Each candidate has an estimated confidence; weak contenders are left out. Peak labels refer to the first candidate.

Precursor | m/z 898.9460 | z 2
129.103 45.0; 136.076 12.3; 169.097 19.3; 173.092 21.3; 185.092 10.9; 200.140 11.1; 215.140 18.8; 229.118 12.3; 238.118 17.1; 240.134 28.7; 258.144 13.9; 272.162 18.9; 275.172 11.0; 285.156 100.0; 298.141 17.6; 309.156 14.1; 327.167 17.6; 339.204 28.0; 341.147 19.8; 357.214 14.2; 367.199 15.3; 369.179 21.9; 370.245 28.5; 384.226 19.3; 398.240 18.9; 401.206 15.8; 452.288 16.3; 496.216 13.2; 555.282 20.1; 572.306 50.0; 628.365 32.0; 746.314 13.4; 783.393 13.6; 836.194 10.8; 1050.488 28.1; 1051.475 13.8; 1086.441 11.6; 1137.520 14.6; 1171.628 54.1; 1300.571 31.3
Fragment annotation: 215.140 y_2; 555.282 y_5; 1050.488 y_10; 1137.520 y_11; 285.156 b_3; 398.240 b_4; 370.245 a_4; 341.147 PDQ internal; 384.226 GNLV internal; 496.216 PSSSH internal; 136.076 immonium Y
Match: IGNLVYSPSSSHPDQPV - very likely
Mods: none; Chemical formula: C79H121N21O27; Precursor mass error: +1.9 ppm; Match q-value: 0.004; Species: Nitrospira moscoviensis; Neutral mass: 1795.877 Da; Cleavage: one end was not made by the enzyme

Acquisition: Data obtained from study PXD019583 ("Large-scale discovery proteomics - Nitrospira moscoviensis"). Taxonomy: Nitrospira moscoviensis. Sample details: strain: M-1; genome: NZ_CP011801.1; material: cells; medium: NOB mineral salts medium with nitrite; setting: membrane bioreactor, steady state; extract: membrane protein fraction (DDM solubilised). The protease used was trypsin. These spectra were measured on Q Exactive.